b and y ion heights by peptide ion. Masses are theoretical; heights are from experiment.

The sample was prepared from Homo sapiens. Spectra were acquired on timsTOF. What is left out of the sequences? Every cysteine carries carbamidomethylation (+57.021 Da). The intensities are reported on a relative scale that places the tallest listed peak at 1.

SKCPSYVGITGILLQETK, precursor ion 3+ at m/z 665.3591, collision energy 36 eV
505.262(0.310) (y4)
560.250(0.940) (b5)
618.346(0.910) (y5)
723.313(0.370) (b6)
731.430(0.600) (y6)
822.381(0.470) (b7)
844.514(0.490) (y7)
879.403(0.800) (b8)
901.535(0.690) (y8)
924.482(0.700) (b17(2+))
992.487(0.560) (b9)
1002.583(0.590) (y9)
1150.556(1.000) (b11)
1172.688(0.250) (y11)

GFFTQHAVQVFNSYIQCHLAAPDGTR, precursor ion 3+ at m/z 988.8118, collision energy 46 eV
333.188(0.593) (y3)
352.166(0.203) (b3)
448.215(0.708) (y4)
545.268(0.537) (y5)
549.261(0.252) (y10(2+))
581.272(0.561) (b5)
616.305(0.317) (y6)
687.342(0.569) (y7)
718.331(0.146) (b6)
789.368(0.439) (b7)
800.426(1.000) (y8)
925.436(0.585) (y16(2+))
937.485(0.342) (y9)
1088.534(0.439) (y19(2+))
1097.516(0.423) (y10)
1115.563(0.545) (b10)
1139.547(0.293) (b19(2+))
1175.065(0.740) (b20(2+))
1192.582(0.862) (y21(2+))
1225.574(0.325) (y11)
1262.632(0.374) (b11)

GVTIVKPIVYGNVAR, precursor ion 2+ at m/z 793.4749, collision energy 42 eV
258.145(0.345) (b3)
371.229(1.000) (b4)
470.297(0.241) (b5)
516.289(0.086) (y5)
598.392(0.108) (b6)
679.352(0.299) (y6)
778.421(0.313) (y7)
808.529(0.270) (b8)
891.505(0.079) (y8)
907.598(0.176) (b9)
988.557(0.655) (y9)
1070.661(0.126) (b10)
1116.652(0.245) (y10)
1215.721(0.299) (y11)
1241.725(0.155) (b12)
1328.805(0.137) (y12)

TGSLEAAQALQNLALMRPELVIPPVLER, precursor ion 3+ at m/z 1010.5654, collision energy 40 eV
488.235(0.688) (b5)
559.272(0.229) (b6)
630.309(0.698) (b7)
710.420(0.469) (y6)
758.368(1.000) (b8)
774.950(1.000) (y13(2+))
829.405(0.531) (b9)
884.972(0.656) (b17(2+))
942.489(0.688) (b10)
1044.604(0.521) (y18(2+))
1101.146(0.833) (y19(2+))
1236.212(0.385) (y22(2+))
1261.751(0.188) (y11)